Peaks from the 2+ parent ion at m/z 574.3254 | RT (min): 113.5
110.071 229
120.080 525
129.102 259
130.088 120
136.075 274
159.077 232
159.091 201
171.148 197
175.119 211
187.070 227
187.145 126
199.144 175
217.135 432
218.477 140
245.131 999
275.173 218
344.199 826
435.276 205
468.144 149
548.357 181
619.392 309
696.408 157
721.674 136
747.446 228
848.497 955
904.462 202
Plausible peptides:
- DAITQALFLR [0.99]
Elemental formula: C52H86N14O15; Calculated monoisotopic mass: 1146.6397 Da; Error: -3.0 ppm; Observed mass: 1146.636 Da
Peaks accounted for:
ion	m/z
y7	848.497
immonium F	120.080
y5	619.392
a2	159.077
y6	747.446
b2	187.070
y1	175.119
y3	435.276
y4	548.357

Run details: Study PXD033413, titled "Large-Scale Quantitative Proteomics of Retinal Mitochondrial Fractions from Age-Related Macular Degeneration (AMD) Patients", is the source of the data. Sample organism: Homo sapiens. The sample: material: retinal pigment epithelium, organelle-enriched fraction; clinical group: no AMD (Minnesota Grading System stage 1). Proteins were subjected to digestion with trypsin. Instrument = Orbitrap Fusion Lumos.